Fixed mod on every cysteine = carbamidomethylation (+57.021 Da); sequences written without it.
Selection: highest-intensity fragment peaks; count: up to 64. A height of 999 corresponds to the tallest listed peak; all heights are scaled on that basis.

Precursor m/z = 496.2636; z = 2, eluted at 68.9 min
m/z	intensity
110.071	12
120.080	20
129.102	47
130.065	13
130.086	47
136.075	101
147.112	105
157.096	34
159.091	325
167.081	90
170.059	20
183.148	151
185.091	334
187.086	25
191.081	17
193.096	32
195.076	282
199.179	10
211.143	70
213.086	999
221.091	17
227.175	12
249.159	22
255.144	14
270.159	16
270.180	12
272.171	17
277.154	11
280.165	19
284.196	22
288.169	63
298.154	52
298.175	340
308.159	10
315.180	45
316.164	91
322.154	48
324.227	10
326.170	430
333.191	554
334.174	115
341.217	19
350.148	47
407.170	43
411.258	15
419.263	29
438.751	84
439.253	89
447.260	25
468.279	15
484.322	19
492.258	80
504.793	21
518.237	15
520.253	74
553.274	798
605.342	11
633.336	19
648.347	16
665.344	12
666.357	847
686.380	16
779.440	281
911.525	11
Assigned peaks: 147.11 (y1) | 333.19 (y2) | 553.27 (y4) | 666.36 (y5) | 779.44 (y6) | 438.75 (y7++) | 213.09 (b2) | 326.17 (b3) | 439.25 (b4) | 129.10 (y1-H2O) | 130.09 (y1-NH3) | 315.18 (y2-H2O) | 316.16 (y2-NH3) | 195.08 (b2-H2O) | 308.16 (b3-H2O) | 185.09 (a2) | 298.18 (a3) | 411.26 (a4) | 183.15 (internal-PI-CO) | 193.10 (internal-GY-CO) | 199.18 (internal-IL-CO) | 211.14 (internal-PI) | 221.09 (internal-GY) | 227.18 (internal-IL) | 284.20 (internal-ILG) | 322.15 (internal-YW-CO) | 324.23 (internal-PIL) | 334.17 (internal-LGY) | 350.15 (internal-YW) | 407.17 (internal-GYW) | 447.26 (internal-ILGY) | 520.25 (internal-LGYW) | 136.08 (immonium Y) | 159.09 (immonium W)
Candidate: [Formyl]-SPILGYWK
Estimated confidence: probable
Formula: C49H70N10O12; Error: -4.9 ppm; Share of listed intensity explained: 90%; Backbone bonds with an ion: 6 of 7; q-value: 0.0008; Protein: Glutathione S-transferase class-mu 26 kDa isozyme (P08515); Observed mass: 990.513 Da

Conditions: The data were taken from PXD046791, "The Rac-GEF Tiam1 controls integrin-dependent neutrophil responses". The origin of the sample is Mus musculus. enzyme=trypsin. Tandem mass spectra were obtained on Orbitrap Fusion Lumos by means of HCD fragmentation.